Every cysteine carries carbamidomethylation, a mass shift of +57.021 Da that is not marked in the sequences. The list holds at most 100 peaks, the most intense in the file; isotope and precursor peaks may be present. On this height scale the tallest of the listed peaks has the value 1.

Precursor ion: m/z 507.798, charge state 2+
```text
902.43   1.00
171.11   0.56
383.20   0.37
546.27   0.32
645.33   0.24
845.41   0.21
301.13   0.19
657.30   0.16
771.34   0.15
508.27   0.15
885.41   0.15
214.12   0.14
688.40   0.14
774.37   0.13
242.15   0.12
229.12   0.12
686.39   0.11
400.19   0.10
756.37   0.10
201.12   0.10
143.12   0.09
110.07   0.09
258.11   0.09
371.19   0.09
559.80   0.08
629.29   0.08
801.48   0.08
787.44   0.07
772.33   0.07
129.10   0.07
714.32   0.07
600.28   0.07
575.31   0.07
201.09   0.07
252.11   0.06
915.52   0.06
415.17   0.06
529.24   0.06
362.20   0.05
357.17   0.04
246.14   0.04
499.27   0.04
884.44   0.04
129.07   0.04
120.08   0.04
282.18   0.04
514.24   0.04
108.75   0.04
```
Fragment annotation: y3 +TNK (362.20), y5 +NV (575.31), y6 +L (688.40), y7 +I (801.48), y8 +N (915.52), b2 +VN (214.12), y1-H2O (129.10)
Peptide candidates: {"VNILNVTNK": 0.90}
Monoisotopic mass: 1013.5869 Da
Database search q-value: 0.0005
Measured neutral mass: 1013.581 Da
Stretches of unproven order: N5-V6, T7-K9

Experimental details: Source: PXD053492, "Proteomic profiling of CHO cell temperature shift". Species of origin: Cricetulus griseus. Experimental condition: strain: CHO-K1 (monoclonal antibody producing); material: cells; medium: SFM-II; treatment: temperature shift to 31 °C. The digest was prepared with trypsin. MS2 spectra: HCD, acquired on Orbitrap Eclipse.